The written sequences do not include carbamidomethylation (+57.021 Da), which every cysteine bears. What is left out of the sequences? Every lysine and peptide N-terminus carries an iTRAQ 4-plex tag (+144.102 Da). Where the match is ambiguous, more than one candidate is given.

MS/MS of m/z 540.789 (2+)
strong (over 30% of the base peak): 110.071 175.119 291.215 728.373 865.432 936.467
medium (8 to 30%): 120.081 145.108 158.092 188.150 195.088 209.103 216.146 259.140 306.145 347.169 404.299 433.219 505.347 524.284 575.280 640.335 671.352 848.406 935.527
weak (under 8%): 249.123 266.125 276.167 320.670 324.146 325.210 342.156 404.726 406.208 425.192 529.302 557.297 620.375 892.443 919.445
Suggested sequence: AHGFTFTR
Estimated probability: 0.99
Mods: only the fixed ones | Elemental formula: C47[13C]3H73N14[15N]O12 | Intensity explained: 64% | Backbone bonds with an ion: 6 of 7 | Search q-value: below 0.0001 | Protein: Pyruvate dehydrogenase E1 component subunit alpha, somatic form, mitochondrial (Pdha1, P35486) | Location: 120-127 | Taxon: Mus musculus | Observed mass: 1079.563 Da | Order not shown by the fragments: T5-F6
Fragment annotation: H immonium (110.071) | F immonium (120.081) | whole tag (145.108) | y1-NH3 (158.092) | y1 (175.119) | a1 (188.150) | internal HG (195.088) | b1 (216.146) | internal FT (249.123) | y2-NH3 (259.140) | y2 (276.167) | internal GFT (306.145) | b5-H2O^2 (320.670) | a2 (325.210) | internal HGF (342.156) | y3-NH3 (406.208) | y7^2 (433.219) | y4 (524.284) | a4 (529.302) | b4 (557.297) | b5-H2O (640.335) | y5 (671.352) | y6 (728.373) | y7-NH3 (848.406) | y7 (865.432)

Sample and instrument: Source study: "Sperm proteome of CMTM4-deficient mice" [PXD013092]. The specimen is from Mus musculus. Sample conditions: material: sperm; itraq mix: Cmtm4 knockout and wild type. The digestion used trypsin. The experiment used Q Exactive as its mass spectrometer.